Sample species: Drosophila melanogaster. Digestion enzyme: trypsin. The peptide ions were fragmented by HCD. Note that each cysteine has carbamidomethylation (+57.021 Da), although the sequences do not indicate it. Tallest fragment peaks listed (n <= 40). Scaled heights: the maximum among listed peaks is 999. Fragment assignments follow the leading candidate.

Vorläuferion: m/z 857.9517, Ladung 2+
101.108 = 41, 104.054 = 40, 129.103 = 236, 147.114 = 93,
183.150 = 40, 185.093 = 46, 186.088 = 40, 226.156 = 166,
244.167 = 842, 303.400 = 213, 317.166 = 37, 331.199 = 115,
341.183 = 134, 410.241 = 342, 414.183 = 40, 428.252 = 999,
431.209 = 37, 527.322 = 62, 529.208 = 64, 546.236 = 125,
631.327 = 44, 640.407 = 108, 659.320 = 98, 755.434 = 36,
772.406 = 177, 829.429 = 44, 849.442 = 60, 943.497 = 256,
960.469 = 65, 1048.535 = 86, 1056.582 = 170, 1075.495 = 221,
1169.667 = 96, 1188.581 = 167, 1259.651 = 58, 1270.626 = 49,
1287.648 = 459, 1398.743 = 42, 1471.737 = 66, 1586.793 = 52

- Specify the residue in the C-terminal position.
  Lysine, symbol K.

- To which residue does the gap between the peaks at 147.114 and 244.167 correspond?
  Gap: 97.053 | Match: proline (P) | Residue mass: 97.053

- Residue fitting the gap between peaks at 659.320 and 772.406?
  For a gap of 113.086, the match is leucine or isoleucine (L/I), with residue mass 113.084.

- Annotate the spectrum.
  - y1 +K, 147.114
- y2 +P, 244.167
- y3 +S, 331.199
- y4 +P, 428.252
- y5 +V, 527.322
- y6 +L, 640.407
- y7 +D, 755.434
- y9 +GM, 943.497
- y10 +L, 1056.582
- y11 +L, 1169.667
- y13 +ND, 1398.743
- y15 +GM, 1586.793
- b3 +KGM, 317.166
- b4 +N, 431.209
- b5 +D, 546.236
- b6 +L, 659.320
- b7 +L, 772.406
- b8 +G, 829.429
- b9 +M, 960.469
- b10 +D, 1075.495
- b11 +L, 1188.581
- b12 +V, 1287.648
- b14 +PS, 1471.737
- y1-H2O, 129.103
- y2-H2O, 226.156
- y4-H2O, 410.241
- b4-NH3, 414.183
- b5-NH3, 529.208
- b12-NH3, 1270.626
- a1, 101.108
- a6, 631.327
- a12, 1259.651
- precursor-NH3++, 849.442
- int PS, 185.093
- imm(M), 104.054

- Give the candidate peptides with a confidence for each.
  KGMNDLLGMDLVPSPK
Estimated probability: 99%

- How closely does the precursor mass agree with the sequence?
  The calculated m/z is 857.9470, so the error is +5.5 ppm.

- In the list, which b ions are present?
  b3, b4, b5, b6, b7, b8, b9, b10, b11, b12 and b14.

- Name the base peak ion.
  The signal at m/z 428.252 corresponds to y4, namely the last 4 residues (PSPK), charge 1+.